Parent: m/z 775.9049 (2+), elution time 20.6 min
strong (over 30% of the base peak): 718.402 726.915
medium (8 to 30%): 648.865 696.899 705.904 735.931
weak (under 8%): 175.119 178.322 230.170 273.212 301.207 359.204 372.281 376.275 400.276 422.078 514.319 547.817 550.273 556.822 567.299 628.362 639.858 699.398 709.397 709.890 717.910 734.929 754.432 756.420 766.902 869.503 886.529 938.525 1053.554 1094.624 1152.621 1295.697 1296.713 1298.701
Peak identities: 175.119 [y1], 359.204 [y3], 301.207 [b1], 400.276 [b2], 514.319 [b3], 628.362 [b4], 699.398 [b5], 756.420 [b6], 869.503 [b7], 754.432 [y7-98], 1053.554 [y10-98], 1152.621 [y11-98], 938.525 [b8-98], 1094.624 [b9-98], 547.817 [b9-98^2], 639.858 [b11-98^2], 273.212 [a1], 372.281 [a2], 726.915 [parent-98^2], 766.902 [parent-18^2], 230.170 [intact tag]
Best candidate: [TMT6plex]-AVNNAGIS[Phospho]RPSR
Assignment confidence: confident
Mods: a TMT 6/10/11-plex tag on the N-terminus and phosphorylation on S8; Chemical formula: C58[13C]4H109N21[15N]O22P; Monoisotopic mass: 1549.7929 Da; Intensity explained: 49%; Source protein: Myomesin 2 (Myom2, Q14BI5); Position in protein: 459-470; Observed mass: 1549.795 Da; Order taken from the database: S8-R9, P10-S11

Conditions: This one is from Mus musculus. Experimental condition: strain: C57BL/6J; material: quadriceps muscle; extract: TiO2 phosphopeptide enrichment (acetyl-lysine flow-through); sex: male; mixed groups: young, aged, aged + Corylin, pooled reference. The protease used was trypsin. Mass spectrometer: Orbitrap Fusion Lumos.